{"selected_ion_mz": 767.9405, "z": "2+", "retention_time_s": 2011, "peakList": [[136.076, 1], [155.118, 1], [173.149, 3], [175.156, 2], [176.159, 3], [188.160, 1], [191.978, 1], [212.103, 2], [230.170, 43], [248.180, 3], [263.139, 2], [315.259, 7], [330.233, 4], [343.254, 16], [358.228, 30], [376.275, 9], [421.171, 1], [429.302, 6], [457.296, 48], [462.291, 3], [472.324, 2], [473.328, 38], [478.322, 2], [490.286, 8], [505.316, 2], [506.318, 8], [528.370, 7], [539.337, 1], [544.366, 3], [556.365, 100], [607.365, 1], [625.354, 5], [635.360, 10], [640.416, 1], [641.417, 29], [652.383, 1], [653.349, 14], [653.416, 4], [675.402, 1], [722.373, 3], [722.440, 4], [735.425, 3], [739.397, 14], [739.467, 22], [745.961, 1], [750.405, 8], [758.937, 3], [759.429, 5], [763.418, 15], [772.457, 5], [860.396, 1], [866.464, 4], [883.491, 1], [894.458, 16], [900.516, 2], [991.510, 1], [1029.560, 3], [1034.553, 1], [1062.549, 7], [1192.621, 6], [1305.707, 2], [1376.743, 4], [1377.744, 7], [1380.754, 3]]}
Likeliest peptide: [+229.1629]-LYEQMPAPK[+229.1629] (very strong, 99%)
Formula: C65[13C]8H117N13[15N]2O18S; Backbone bonds with an ion: 8 of 8; Protein: NADH-quinone oxidoreductase subunit B (nuoB, A0A6P1ZN19); Position in protein: 95-103; Neutral mass: 1533.866 Da
Interpreted peaks: 376.28 y1 | 473.33 y2 | 544.37 y3 | 641.42 y4 | 772.46 y5 | 900.52 y6 | 1029.56 y7 | 1192.62 y8 | 343.25 b1 | 506.32 b2 | 635.36 b3 | 763.42 b4 | 894.46 b5 | 991.51 b6 | 1062.55 b7 | 883.49 y6-NH3 | 315.26 a1 | 478.32 a2 | 607.37 a3 | 735.43 a4 | 866.46 a5 | 1034.55 a7 | 758.94 precursor-H2O++ | 759.43 precursor-NH3++ | 421.17 int(YEQ) | 136.08 immonium Y | 230.17 tag ion

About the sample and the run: Biological source: Oceanidesulfovibrio marinus. Sample conditions: run type: fraction series; strain: CS1; material: cells. Digest: trypsin. MS instrument: Q Exactive Plus | fragmentation: HCD.